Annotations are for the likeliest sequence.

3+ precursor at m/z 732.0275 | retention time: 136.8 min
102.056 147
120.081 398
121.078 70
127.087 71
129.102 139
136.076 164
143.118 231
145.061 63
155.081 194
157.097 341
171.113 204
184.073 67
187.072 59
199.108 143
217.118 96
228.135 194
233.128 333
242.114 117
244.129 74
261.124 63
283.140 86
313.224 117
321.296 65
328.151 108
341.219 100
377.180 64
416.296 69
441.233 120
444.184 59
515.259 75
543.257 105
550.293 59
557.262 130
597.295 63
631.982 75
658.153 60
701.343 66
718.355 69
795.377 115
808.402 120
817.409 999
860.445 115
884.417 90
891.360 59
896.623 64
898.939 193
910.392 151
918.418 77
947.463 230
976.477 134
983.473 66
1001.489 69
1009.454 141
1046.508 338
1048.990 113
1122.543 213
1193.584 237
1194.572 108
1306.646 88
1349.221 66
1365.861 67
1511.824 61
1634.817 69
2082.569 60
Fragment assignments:
y3 +LRK 416.296
y7 860.445
y9 +GE 1046.508
y10 +F 1193.584
y10 2+ 597.295
y11 +L 1306.646
y12 2+ +E 718.355
y14 2+ +PT 817.409
y15 2+ +Y 898.939
y16 2+ +P 947.463
b2 +VG 157.097
b3 +S 244.129
b10 1001.489
y14-H2O 2+ 808.402
b4-H2O 283.140
b6-H2O 543.257
b10-H2O 983.473
a2 129.102
int. GP-CO 127.087
int. GS 145.061
int. GP 155.081
int. GE 187.072
int. PT 199.108
int. PY-CO 233.128
int. SGP 242.114
int. PY 261.124
int. PTE 328.151
int. PTEL 441.233
Imm-E 102.056
Imm-F 120.081
Imm-Y 136.076
First choice: VGSGPYPTELFGEEGEELRK (0.99)
Modified residues: none | Chemical formula: C97H148N24O34 | Calculated monoisotopic mass: 2193.0590 Da | Precursor mass error: +0.8 ppm | Matched intensity: 62% | Backbone bonds with an ion: 11 of 19 | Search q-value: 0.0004 | Precursor neutral mass: 2193.061 Da
Looks chimeric with: AVGILVDDAAEAYR (2+, m/z 731.88): b2 171.113, b3 228.135, b4 341.219, y8 910.392, y9 1009.454, y10 1122.543

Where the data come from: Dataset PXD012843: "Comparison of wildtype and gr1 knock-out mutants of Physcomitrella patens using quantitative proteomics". The sample is from Physcomitrium patens. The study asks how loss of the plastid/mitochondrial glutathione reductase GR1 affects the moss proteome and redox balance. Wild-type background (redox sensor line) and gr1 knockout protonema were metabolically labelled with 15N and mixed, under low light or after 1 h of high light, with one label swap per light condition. Sample details: material: protonema; treatment: low light; mixed genotypes: wild type background (plastid roGFP2 sensor line) and gr1 knockout. Proteolysis: trypsin. Fragmentation by HCD; spectra measured on Q Exactive.